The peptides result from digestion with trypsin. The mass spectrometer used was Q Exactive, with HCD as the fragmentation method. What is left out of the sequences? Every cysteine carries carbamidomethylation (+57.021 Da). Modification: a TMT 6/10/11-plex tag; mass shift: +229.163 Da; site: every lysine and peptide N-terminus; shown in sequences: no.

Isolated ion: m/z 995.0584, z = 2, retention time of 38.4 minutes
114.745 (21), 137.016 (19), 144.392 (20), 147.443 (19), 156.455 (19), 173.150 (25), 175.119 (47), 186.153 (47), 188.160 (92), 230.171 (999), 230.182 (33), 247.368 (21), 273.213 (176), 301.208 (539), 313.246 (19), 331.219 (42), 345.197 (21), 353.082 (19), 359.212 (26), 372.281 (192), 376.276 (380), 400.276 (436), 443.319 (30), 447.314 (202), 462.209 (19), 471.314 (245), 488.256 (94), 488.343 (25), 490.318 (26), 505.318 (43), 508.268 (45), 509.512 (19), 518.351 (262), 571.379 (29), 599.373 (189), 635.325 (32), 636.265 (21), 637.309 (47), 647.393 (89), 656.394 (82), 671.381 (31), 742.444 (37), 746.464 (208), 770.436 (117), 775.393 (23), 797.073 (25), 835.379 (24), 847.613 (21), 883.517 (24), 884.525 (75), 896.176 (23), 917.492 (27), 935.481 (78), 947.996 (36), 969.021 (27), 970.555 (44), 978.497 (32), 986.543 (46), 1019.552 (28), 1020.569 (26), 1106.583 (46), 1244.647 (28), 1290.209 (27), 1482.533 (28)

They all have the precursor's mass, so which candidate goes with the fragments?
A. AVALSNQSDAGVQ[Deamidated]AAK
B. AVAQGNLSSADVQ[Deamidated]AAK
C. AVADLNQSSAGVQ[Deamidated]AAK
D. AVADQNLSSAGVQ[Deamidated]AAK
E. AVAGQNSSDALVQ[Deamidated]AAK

B - AVAQGNLSSADVQ[Deamidated]AAK. Series b and y, matched ions: 8 for A, 15 for B, 8 for C, 8 for D and 10 for E.

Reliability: 99%
Assignments: cleaved tag at 230.171; b1 at 301.208; b2 at 400.276; y1 at 376.276; y3 at 518.351; b3 at 471.314; y5 at 746.464; y2 at 447.314; a2 at 372.281; b4 at 599.373; a1 at 273.213; b6 at 770.436; y4 at 647.393; b5 at 656.394; p-NH3^2+ at 986.543; y9 at 1106.583; b8 at 970.555; a6 at 742.444; a3 at 443.319; a4 at 571.379; y8 at 1019.552; b7 at 883.517